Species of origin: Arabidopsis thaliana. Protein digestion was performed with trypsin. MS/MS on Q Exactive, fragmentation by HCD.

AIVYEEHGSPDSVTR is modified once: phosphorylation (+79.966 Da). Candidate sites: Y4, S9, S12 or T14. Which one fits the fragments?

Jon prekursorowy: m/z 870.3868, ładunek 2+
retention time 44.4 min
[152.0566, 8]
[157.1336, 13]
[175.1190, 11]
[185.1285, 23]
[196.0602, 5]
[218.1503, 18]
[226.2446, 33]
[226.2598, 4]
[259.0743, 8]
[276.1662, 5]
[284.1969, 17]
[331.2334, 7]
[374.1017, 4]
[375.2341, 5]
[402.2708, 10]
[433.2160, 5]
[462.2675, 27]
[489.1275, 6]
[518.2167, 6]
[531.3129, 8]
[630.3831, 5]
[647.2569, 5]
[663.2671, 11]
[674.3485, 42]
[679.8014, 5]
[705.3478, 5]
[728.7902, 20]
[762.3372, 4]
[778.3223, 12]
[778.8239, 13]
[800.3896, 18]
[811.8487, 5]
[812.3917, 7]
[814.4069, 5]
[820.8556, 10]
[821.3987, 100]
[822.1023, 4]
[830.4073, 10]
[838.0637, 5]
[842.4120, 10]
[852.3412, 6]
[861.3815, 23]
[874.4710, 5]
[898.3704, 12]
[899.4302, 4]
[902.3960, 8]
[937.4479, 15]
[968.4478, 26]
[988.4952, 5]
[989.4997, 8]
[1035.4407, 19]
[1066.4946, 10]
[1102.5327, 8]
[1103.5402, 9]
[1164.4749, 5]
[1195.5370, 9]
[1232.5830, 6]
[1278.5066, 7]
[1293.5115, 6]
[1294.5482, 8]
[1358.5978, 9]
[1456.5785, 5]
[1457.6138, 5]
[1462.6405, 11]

Result: site S9, AIVYEEHGS[+79.9663]PDSVTR. A fit to y4+ at 462.2675, y6+ at 674.3485 and b11+ at 1278.5066 is obtained with S9 and not with S12. Ion evidence (b7+ at 842.4120, y8+ at 898.3704 and y9+ at 1035.4407) fits S9, not Y4. Compatible with y4+ at 462.2675, y6+ at 674.3485 and b11+ at 1278.5066: S9. Not compatible: T14.

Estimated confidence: confident
Fragment ions:
157.13	a2+
175.12	y1+
185.13	b2+
276.17	y2+
284.20	b3+
375.23	y3+
462.27	y4+
518.22	y9++
647.26	y11++
674.35	y6+
679.80	y12-H3PO4++
705.35	b6+
728.79	y12++
778.32	y13++
778.82	y13++ M+1
800.39	y8-H3PO4+
814.41	a7+
821.40	precursor-H3PO4++
842.41	b7+
861.38	precursor-H2O++
898.37	y8+
899.43	b8+
937.45	y9-H3PO4+
968.45	b9-H3PO4+
1035.44	y9+
1066.49	y10-H3PO4+
1164.47	y10+
1195.54	y11-H3PO4+
1278.51	b11+
1293.51	y11+
1358.60	y12-H3PO4+
1456.58	y12+